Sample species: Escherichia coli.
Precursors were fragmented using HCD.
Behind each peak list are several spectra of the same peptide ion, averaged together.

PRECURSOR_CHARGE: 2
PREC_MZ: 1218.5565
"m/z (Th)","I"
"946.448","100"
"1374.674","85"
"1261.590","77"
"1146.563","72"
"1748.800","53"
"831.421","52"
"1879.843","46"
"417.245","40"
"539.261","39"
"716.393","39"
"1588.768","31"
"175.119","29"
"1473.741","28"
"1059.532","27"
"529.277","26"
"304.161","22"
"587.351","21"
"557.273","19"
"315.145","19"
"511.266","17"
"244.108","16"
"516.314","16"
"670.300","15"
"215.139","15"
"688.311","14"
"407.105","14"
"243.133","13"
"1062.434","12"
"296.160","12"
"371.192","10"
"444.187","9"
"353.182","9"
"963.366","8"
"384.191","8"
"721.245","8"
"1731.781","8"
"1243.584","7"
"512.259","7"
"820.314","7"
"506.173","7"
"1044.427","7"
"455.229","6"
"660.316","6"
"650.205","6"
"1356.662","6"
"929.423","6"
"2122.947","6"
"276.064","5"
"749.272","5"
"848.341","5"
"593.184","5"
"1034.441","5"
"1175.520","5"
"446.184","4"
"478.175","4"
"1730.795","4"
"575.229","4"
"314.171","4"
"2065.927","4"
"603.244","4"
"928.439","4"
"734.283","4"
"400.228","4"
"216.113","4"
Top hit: ELAGWMC(cam)DVLDSIN(deam)DEAVIER
Estimated probability: 99%
Next best: n/a
Mods: carbamidomethylation on C7 and deamidation on N14; Theoretical neutral mass: 2435.0985 Da; Bonds covered: 19 of 20; Source protein: Serine hydroxymethyltransferase (glyA, P0A825); Location: 381-401; Species: Escherichia coli
Fragment matches: 946.45 (y8), 1374.67 (y12), 1261.59 (y11), 1146.56 (y10), 1748.80 (y15), 831.42 (y7), 1879.84 (y16), 417.25 (y3), 539.26 (b5-18), 716.39 (y6), 1588.77 (y14), 175.12 (y1), 1473.74 (y13), 1059.53 (y9), 529.28 (a5), 304.16 (y2), 587.35 (y5), 557.27 (b5), 315.15 (int AGW), 244.11 (int GW), 516.31 (y4), 670.30 (b6-18), 215.14 (a2), 688.31 (b6), 407.11 (int MC(cam)D), 243.13 (b2), 1062.43 (b9), 296.16 (b3-18), 371.19 (b4), 353.18 (b4-18), 963.37 (b8), 1731.78 (y15-17), 1243.58 (y11-18), 506.17 (int MC(cam)DV), 1044.43 (b9-18), 660.32 (a6), 1356.66 (y12-18), 929.42 (y8-17), 2122.95 (y18), 276.06 (int C(cam)D), 848.34 (b7), 593.18 (int WMC(cam)D), 1034.44 (a9), 1175.52 (b10), 446.18 (int AGWM), 1730.80 (y15-18), 314.17 (b3), 2065.93 (y17), 928.44 (y8-18), 216.11 (int GW-28)